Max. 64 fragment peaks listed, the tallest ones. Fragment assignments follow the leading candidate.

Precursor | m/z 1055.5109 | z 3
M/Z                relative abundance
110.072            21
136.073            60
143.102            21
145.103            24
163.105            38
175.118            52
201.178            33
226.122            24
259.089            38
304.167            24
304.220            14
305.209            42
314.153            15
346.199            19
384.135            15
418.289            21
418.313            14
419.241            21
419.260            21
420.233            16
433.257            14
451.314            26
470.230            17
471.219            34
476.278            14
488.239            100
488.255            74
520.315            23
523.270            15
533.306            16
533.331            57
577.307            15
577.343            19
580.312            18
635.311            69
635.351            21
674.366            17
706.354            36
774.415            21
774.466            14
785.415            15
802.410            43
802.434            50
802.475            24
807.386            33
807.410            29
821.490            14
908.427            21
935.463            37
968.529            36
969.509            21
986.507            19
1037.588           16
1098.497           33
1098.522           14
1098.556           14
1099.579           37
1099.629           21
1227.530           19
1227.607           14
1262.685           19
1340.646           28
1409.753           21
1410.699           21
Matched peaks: 488.239 y4, 635.311 y5, 136.073 immonium Y, 175.118 y1, 802.434 b5, 935.463 y8, 706.354 y6, 968.529 b7-H2O, 471.219 y4-NH3, 807.410 y7, 1340.646 y11, 304.167 y2, 419.260 b1, 1409.753 b10, 969.509 b7-NH3, 986.507 b7, 1262.685 b9, 470.230 y4-H2O, 674.366 b4, 785.415 b5-NH3, 1098.522 y9
Candidate: [+304.2054]-NTGPQPSLYFANDDLEYQTAFPSER (prob. 99%)
Theoretical neutral mass: 3163.5041 Da
Intensity explained: 41%
Bond coverage: 15 of 24
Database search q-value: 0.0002
Precursor neutral mass: 3163.511 Da

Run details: Taxon: Arachis hypogaea. For digestion, trypsin was used. Note that the instrument was TripleTOF 5600.